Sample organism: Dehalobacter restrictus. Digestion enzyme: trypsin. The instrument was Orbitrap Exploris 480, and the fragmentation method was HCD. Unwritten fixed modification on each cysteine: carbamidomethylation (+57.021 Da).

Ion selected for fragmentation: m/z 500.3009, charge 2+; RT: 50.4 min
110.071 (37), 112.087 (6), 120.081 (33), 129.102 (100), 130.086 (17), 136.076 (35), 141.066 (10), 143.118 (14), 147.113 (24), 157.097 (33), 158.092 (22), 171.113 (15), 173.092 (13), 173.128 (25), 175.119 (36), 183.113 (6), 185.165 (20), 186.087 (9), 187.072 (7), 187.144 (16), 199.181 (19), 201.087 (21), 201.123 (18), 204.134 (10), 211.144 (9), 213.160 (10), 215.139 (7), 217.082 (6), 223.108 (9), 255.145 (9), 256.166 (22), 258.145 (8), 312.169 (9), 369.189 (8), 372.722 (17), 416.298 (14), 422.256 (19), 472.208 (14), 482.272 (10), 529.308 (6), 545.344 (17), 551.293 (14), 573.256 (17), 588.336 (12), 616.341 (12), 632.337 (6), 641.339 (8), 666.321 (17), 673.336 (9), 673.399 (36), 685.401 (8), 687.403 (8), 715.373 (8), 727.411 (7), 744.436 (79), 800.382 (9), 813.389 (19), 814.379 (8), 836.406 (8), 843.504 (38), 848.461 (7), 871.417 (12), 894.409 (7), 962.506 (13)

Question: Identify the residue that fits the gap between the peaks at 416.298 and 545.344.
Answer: It works out to 129.046, which fits glutamate (E) (residue mass 129.043).

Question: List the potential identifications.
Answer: GVVAQEIRK, 99%

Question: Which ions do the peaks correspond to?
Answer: y1 (147.11), y3 (416.30), y4 (545.34), y5 (673.40), y6 (744.44), y6²⁺ (372.72), y7 (843.50), y7²⁺ (422.26), b2 (157.10), b3 (256.17), y1-NH3 (130.09), y6-NH3 (727.41), a2 (129.10), Imm-R-NH3 (112.09)

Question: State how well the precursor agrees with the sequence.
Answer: By calculation the m/z is 500.3009, which means an error of 0.0 ppm.

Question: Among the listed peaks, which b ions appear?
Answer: b2 and b3.

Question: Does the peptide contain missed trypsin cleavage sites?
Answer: After R8; 1 in total.

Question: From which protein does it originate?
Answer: Chemotaxis protein (GQ588_04745, A0A857DGR5), residues 197 to 205.